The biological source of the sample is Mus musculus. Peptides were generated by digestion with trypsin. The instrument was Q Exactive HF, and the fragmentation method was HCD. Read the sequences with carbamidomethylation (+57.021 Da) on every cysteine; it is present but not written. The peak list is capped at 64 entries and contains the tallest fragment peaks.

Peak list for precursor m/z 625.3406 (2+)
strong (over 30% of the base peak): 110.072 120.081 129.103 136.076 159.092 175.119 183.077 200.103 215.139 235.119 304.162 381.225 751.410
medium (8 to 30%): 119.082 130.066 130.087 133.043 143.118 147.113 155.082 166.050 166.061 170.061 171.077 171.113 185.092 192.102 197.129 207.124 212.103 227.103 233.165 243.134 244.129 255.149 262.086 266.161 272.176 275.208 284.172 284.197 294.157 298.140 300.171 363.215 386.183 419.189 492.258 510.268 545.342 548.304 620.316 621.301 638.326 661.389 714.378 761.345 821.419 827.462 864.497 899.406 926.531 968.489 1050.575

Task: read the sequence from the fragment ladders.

Neutral precursor mass: 1248.667 Da, from m/z 625.3406 at charge 2+.

Reading from the C-terminal end, the y series starts at water plus a proton (19.018):
y1 147.113: +128.095 = K
y2 284.172: +137.059 = H
y3 381.225: +97.053 = P
y4 510.268: +129.043 = E
y5 638.326: +128.058 = Q
y6 751.410: +113.084 = L/I
y7 864.497: +113.087 = L/I
y8 1050.575: +186.078 = W
Last y ion to MH+: 199.10 = a mass that would fit A + Q

We read the b series from the N-terminus, starting from a proton (1.007):
b2 200.103: +199.096 = a mass that would fit A + Q
b3 386.183: +186.080 = W

From these steps alone: [199.096]WLLQEPHK. I and L are not distinguished.

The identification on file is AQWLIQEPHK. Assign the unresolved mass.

AQ weighs 199.096, for the gap of 199.096.
Its calculated mass is 1248.662 Da, and the precursor gives 1248.667.

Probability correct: 0.99
Interpreted peaks: 381.23 (y3); 200.10 (b2); 129.10 (y1-H2O); 110.07 (imm(H)); 235.12 (PH internal); 159.09 (imm(W)); 183.08 (b2-NH3); 751.41 (y6); 1050.58 (y8); 272.18 (WL-CO internal); 386.18 (b3); 864.50 (y7); 147.11 (y1); 284.17 (y2); 363.22 (y3-H2O); 492.26 (y4-H2O); 638.33 (y5); 130.09 (y1-NH3); 300.17 (WL internal); 266.16 (y2-H2O); 207.12 (PH-CO internal); 621.30 (y5-NH3); 620.32 (y5-H2O); 510.27 (y4); 227.10 (EP internal)